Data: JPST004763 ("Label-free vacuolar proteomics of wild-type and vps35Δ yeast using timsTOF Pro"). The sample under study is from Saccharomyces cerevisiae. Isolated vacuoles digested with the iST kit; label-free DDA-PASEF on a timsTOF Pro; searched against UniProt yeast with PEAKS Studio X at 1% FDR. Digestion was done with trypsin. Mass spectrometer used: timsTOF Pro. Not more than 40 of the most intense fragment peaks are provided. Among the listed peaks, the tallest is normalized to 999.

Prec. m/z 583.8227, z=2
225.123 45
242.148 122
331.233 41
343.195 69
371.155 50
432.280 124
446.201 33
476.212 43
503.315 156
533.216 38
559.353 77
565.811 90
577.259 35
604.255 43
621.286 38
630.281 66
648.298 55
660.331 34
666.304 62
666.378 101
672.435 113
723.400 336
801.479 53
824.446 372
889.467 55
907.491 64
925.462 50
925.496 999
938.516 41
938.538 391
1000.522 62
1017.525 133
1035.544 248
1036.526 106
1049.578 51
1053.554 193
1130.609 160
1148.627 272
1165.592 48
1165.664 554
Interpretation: IQTTGYATALK (confidence 0.99)
Modifications: none
Molecular formula: C52H87N13O17
Monoisotopic mass: 1165.6343 Da
Error: -2.9 ppm
Explained intensity: 53%
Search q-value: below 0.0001
Taxon: Saccharomyces cerevisiae
Measured neutral mass: 1165.631 Da
Order taken from the database: A9-K11
Ions assigned: 225.123 (b2-NH3), 242.148 (b2), 331.233 (y3), 343.195 (b3), 432.280 (y4), 503.315 (y5), 666.378 (y6), 723.400 (y7), 824.446 (y8), 907.491 (y9-H2O), 925.496 (y9), 1035.544 (y10-H2O), 1036.526 (y10-NH3), 1053.554 (y10)